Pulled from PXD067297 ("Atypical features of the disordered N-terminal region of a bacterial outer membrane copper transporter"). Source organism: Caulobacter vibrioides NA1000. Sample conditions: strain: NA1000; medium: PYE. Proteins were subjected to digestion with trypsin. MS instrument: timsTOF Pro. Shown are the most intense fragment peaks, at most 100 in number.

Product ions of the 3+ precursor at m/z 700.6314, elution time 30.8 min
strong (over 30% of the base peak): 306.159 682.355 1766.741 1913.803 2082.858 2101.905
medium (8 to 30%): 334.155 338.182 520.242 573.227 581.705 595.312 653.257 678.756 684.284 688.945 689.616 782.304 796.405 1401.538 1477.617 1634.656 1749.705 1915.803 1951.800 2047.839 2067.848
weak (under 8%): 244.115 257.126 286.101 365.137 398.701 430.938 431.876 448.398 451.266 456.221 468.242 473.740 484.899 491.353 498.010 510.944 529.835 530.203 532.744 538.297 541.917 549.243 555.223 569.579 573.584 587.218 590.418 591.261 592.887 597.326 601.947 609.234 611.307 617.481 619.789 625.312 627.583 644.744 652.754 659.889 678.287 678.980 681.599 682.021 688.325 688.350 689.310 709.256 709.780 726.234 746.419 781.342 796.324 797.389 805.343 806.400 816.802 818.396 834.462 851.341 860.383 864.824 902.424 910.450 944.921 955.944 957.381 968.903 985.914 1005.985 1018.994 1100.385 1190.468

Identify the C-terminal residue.
R, arginine.

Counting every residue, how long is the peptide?
The peptide is 18 residues long.

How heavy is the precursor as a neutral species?
First m/z − 1.00728, then × 3: 2098.872 Da.

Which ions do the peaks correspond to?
{"338.182": "y2 +YR", "451.266": "y3 +L", "538.297": "y4 +S", "595.312": "y5 +G", "682.355": "y6 +S", "796.405": "y7 +N", "398.701": "y7++", "910.450": "y8 +N", "520.242": "y9++ +E", "1477.617": "y13", "1766.741": "y16 +GTM", "1913.803": "y17 +F", "334.155": "b2 +WF", "1190.468": "b10", "652.754": "b11++ +N", "709.780": "b12++ +N", "796.324": "y14-NH3++", "1749.705": "y16-NH3", "1401.538": "b12-NH3", "816.802": "b15-NH3++", "306.159": "a2"}

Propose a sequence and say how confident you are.
WFGTMHDGEENNSGSLYR (high)

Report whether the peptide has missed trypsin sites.
No, none.

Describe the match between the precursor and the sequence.
Theoretical m/z = 700.6340, thus error = -3.8 ppm.

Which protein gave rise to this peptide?
D-xylonolactone lactonase (xylC, Q9A9Z1), residues 111 to 128.

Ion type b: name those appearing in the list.
b2, b10, b11 and b12.